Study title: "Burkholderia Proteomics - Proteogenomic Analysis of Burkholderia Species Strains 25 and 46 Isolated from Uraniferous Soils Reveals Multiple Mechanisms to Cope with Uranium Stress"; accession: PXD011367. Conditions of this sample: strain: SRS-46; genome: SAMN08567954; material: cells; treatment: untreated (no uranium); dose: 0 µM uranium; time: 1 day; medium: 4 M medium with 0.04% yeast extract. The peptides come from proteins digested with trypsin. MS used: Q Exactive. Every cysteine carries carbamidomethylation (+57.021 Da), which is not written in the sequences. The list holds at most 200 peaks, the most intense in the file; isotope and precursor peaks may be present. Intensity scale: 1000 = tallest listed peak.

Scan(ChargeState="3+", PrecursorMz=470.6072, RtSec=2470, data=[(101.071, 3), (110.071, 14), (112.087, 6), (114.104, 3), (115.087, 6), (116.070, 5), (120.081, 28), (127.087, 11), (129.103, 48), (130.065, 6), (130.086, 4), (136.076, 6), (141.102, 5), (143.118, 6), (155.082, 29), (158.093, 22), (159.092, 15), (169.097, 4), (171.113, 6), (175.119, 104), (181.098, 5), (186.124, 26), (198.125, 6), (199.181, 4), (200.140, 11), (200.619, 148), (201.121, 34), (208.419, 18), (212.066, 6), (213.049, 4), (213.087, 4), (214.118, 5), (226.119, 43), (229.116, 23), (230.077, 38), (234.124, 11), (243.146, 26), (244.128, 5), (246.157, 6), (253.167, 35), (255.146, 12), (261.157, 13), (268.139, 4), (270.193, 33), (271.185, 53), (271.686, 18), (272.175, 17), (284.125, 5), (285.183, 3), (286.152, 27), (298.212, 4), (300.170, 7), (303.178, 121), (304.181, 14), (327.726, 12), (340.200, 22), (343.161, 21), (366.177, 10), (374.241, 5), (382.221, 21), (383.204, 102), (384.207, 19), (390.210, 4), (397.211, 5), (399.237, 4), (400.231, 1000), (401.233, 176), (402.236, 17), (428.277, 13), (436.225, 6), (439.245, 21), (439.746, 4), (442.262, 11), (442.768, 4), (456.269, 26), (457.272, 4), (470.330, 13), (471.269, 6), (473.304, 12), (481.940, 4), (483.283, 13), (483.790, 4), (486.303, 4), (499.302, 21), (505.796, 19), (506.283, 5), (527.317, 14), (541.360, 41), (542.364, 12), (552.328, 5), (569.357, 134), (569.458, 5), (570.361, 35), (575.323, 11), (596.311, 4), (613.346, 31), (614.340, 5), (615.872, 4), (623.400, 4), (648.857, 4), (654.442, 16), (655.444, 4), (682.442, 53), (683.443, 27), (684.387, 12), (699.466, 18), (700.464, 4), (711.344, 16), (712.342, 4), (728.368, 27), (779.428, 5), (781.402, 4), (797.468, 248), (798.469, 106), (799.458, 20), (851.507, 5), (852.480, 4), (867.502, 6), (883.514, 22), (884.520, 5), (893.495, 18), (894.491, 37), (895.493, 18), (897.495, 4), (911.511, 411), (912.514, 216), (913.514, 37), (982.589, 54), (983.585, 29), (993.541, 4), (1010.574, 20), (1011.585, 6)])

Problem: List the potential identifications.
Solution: IRWILDNVPGAR
Confidence: very strong, 99%

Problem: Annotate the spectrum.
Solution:
ion	m/z
Imm-R-NH3	112.09
b2-NH3^2	127.09
internal PG	155.08
y1-NH3	158.09
Imm-W	159.09
y1	175.12
internal NV-CO	186.12
y4^2	200.62
y4^2 iso1	201.12
internal NV	214.12
internal PGA	226.12
internal DN	230.08
y2	246.16
b2-NH3	253.17
b2	270.19
internal WI-CO	272.18
b4^2	285.18
y3-NH3	286.15
internal WI	300.17
y3	303.18
y3 iso1	304.18
internal LDN	343.16
y4-H2O	382.22
y4-NH3	383.20
y4-NH3 iso1	384.21
b6^2	399.24
y4	400.23
y4 iso1	401.23
y4 iso2	402.24
a3	428.28
b3-NH3	439.25
b3	456.27
b3 iso1	457.27
y5	499.30
b8^2	505.80
a4	541.36
a4 iso1	542.36
b4-NH3	552.33
b4	569.36
b4 iso1	570.36
y6-NH3	596.31
y6	613.35
y11^2	648.86
a5	654.44
a5 iso1	655.44
b5	682.44
b5 iso1	683.44
y7-NH3	711.34
y7-NH3 iso1	712.34
y7	728.37
b6	797.47
b6 iso1	798.47
a7	883.51
a7 iso1	884.52
b7-H2O	893.50
b7-NH3	894.49
b7-NH3 iso1	895.49
b7	911.51
b7 iso1	912.51
b7 iso2	913.51
a8	982.59
a8 iso1	983.59
b8	1010.57
b8 iso1	1011.59

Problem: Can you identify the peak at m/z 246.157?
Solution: mz=246.157; ion=y2; description=the last 2 residues (AR), charge 1+